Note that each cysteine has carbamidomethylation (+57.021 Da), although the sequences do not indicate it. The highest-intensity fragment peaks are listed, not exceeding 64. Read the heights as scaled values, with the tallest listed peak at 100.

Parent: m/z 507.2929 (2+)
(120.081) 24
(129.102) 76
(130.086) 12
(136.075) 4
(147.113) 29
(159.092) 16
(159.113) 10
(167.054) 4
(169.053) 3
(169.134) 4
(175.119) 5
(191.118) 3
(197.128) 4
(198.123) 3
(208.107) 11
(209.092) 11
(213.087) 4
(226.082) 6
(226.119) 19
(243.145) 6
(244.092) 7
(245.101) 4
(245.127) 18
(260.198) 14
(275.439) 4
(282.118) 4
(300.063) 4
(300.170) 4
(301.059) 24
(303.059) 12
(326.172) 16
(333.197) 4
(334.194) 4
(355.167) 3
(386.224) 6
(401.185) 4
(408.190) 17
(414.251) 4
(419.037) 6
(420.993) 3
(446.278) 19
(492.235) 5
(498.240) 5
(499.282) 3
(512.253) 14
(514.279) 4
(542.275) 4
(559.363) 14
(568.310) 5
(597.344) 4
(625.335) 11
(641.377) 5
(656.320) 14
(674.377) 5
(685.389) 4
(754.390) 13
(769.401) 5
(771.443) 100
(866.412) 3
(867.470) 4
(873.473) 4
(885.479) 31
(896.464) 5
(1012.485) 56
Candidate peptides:
1. KNPDIWLK	99%
Modifications: none
Chemical formula: C48H76N12O12
Calculated mass: 1012.5706 Da
Matched intensity: 54%
Bonds covered: 6 of 7
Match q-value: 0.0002
Precursor neutral mass: 1012.571 Da
Residues the ladder does not order: P3-D4
Fragment ions: 129.102 [y1-H2O] | 130.086 [y1-NH3] | 147.113 [y1] | 159.092 [imm. W] | 226.119 [b2-NH3] | 243.145 [b2] | 260.198 [y2] | 326.172 [internal PDI] | 386.224 [y6++] | 446.278 [y3] | 512.253 [internal PDIW] | 559.363 [y4] | 568.310 [b5] | 625.335 [internal PDIWL] | 754.390 [b6] | 771.443 [y6] | 867.470 [b7] | 885.479 [y7]

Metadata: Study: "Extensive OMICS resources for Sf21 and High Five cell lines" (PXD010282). The study covers Spodoptera frugiperda and Trichoplusia ni. The sample: strain: High Five; material: cells; extract: tryptic peptides, high pH reversed-phase prefractionated; method: MaxQuant Andromeda peak list, HCD FTMS. The protease here was trypsin. The software merged each recognised isotope cluster into one peak at charge 1.